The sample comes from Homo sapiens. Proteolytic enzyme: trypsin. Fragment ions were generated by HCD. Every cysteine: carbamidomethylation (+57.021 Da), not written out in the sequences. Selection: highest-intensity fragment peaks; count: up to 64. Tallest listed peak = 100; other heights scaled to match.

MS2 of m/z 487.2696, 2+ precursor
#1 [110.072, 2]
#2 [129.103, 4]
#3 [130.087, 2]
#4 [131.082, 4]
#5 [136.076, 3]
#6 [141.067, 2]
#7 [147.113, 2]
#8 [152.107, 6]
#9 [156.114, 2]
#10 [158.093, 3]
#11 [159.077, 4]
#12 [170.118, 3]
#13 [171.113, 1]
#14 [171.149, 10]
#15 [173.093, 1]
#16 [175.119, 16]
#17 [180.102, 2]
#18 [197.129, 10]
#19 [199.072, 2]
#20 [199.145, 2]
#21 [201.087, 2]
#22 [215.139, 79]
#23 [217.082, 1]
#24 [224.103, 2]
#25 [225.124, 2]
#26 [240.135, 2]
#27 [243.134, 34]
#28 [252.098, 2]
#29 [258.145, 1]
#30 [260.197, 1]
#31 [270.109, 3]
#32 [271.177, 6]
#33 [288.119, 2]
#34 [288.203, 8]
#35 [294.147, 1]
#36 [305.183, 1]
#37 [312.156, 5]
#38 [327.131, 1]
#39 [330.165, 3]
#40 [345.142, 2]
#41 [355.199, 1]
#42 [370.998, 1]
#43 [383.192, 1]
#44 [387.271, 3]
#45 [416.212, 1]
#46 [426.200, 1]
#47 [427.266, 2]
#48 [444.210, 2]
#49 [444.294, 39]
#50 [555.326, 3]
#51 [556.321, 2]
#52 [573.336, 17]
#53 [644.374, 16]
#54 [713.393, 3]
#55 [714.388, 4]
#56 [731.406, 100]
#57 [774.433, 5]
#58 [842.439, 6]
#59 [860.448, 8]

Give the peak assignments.
175.119  y1 +R
288.203  y2 +L
387.271  y3 +V
444.294  y4 +G
573.336  y5 +E
644.374  y6 +A
731.406  y7 +S
860.448  y8 +E
243.134  b2 +LE
330.165  b3 +S
158.093  y1-NH3
271.177  y2-NH3
427.266  y4-NH3
555.326  y5-H2O
713.393  y7-H2O
842.439  y8-H2O
225.124  b2-H2O
312.156  b3-H2O
383.192  b4-H2O
215.139  a2
131.082  int SA-CO
141.067  int SA-H2O
159.077  int SA
173.093  int AE-CO
199.072  int ES-H2O
201.087  int AE
217.082  int ES
270.109  int ESA-H2O
288.119  int ESA
345.142  int SAEG

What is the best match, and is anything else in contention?
LESAEGVLR
Chance of being right: 99%

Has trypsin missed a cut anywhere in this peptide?
Zero missed sites.